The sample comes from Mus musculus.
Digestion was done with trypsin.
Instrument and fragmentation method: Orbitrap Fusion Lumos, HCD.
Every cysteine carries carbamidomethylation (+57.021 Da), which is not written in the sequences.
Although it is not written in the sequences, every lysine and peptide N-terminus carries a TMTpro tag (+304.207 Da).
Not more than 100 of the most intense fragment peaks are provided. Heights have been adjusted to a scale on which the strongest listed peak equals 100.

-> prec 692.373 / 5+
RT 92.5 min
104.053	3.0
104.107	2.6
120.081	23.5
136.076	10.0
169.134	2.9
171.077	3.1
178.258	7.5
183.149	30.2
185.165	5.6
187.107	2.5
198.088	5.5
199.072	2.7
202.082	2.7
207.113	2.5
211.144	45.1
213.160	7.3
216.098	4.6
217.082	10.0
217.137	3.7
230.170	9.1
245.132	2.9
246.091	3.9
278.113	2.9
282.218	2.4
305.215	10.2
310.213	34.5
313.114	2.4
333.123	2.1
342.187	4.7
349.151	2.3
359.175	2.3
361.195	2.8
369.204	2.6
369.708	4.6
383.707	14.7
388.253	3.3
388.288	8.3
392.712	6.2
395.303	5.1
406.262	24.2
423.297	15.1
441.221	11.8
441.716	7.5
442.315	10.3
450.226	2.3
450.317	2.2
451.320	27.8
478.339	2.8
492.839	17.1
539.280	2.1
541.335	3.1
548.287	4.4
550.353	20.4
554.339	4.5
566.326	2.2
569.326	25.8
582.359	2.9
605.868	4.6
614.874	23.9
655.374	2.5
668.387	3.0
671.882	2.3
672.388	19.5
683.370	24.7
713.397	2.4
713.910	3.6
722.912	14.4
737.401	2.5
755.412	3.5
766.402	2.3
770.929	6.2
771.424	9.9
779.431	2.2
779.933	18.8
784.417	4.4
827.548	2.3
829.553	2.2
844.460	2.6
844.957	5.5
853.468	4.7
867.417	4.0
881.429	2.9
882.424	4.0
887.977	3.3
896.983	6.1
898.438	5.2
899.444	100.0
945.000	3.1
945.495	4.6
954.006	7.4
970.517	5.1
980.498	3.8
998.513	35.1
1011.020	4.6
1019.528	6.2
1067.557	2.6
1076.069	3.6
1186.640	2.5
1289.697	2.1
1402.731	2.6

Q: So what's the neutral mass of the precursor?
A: It comes to 3456.829 Da, via (m/z − 1.00728) × 5.

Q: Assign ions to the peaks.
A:
451.320 y1+
442.315 y2++
492.839 y3++
550.353 y4++
614.874 y5++
672.388 y6++
722.912 y7++
779.933 y8++
853.468 y9++
896.983 y10++
954.006 y11++
1019.528 y12++
1076.069 y13++
406.262 b1+
569.326 b2+
683.370 b3+
784.417 b4+
899.444 b5+
998.513 b6+
605.868 y5-H2O++
713.910 y7-H2O++
770.929 y8-H2O++
771.424 y8-NH3++
844.460 y9-H2O++
844.957 y9-NH3++
887.977 y10-H2O++
945.000 y11-H2O++
945.495 y11-NH3++
1011.020 y12-NH3++
1067.557 y13-NH3++
766.402 b4-H2O+
881.429 b5-H2O+
882.424 b5-NH3+
980.498 b6-H2O+
1289.697 b9-H2O+
541.335 a2+
655.374 a3+
970.517 a6+
183.149 internal PL-CO
185.165 internal LV-CO
198.088 internal NT-H2O
199.072 internal TD-H2O
202.082 internal NS
211.144 internal PL
213.160 internal LV
216.098 internal NT
217.082 internal TD
217.137 internal LM-CO
245.132 internal LM
246.091 internal MN
278.113 internal YN
310.213 internal VPL
333.123 internal MNS
349.151 internal NSF
359.175 internal LMN
423.297 internal PLVL
554.339 internal PLVLM
104.053 M immonium
120.081 F immonium
136.076 Y immonium
305.215 intact tag

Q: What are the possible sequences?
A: TYNTDVPLVLMNSFNTDEDTKK
Match probability: 0.99
Runners-up: none

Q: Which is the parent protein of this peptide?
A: UTP--glucose-1-phosphate uridylyltransferase (Ugp2, Q91ZJ5), residues 152 to 173.